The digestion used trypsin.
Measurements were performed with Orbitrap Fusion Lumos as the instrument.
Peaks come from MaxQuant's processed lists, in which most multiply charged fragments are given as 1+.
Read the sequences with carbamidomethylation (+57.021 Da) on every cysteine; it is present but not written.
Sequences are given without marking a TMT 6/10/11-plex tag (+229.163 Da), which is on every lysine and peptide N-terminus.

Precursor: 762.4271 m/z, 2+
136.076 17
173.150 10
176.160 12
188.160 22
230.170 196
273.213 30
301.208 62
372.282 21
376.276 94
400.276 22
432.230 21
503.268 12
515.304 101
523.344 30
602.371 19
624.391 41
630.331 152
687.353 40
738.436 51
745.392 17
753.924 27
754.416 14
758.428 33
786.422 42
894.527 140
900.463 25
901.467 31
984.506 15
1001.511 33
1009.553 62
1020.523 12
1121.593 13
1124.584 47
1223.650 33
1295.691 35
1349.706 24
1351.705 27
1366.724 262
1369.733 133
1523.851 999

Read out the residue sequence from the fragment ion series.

The precursor at m/z 762.4271 with charge 2+ has a neutral mass of 1522.840 Da.

y series from the C-terminal end, starting value H2O + H+ (19.018):
y1 376.276: +357.258 = K(+229.16)
y2 523.344: +147.068 = F
y3 624.391: +101.047 = T
y4 738.436: +114.045 = N
y? 894.527: +156.091 = possibly R, or G + V (order not shown)
y? 1009.553: +115.026 = D
y? 1124.584: +115.031 = D
y? 1223.650: +99.066 = V
Gap between the last y ion and the whole peptide (MH+): 300.20 = A with the terminal +229.16

b-ion ladder, read starting at the N-terminus, from a single proton (1.007):
b1 301.208: +300.201 = A with the terminal +229.16
b2 400.276: +99.068 = V
b3 515.304: +115.028 = D
b4 630.331: +115.027 = D
b5 687.353: +57.022 = G
b6 786.422: +99.069 = V
b7 900.463: +114.041 = N
b8 1001.511: +101.048 = T
The last b ion falls 504.33 short of MH+ minus water, which corresponds to possibly F + K(+229.16) (order not shown)

The match is the peptide AVDDGVNTFK. Its calculated mass is 1522.840 Da.

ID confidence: very strong
Interpreted peaks: 230.170 (tag ion), 273.213 (a1), 301.208 (b1), 372.282 (a2), 376.276 (y1), 400.276 (b2), 515.304 (b3), 523.344 (y2), 624.391 (y3), 630.331 (b4), 687.353 (b5), 738.436 (y4), 758.428 (a6), 786.422 (b6), 894.527 (y6), 900.463 (b7), 1001.511 (b8), 1009.553 (y7), 1124.584 (y8), 1223.650 (y9), 1523.851 (parent)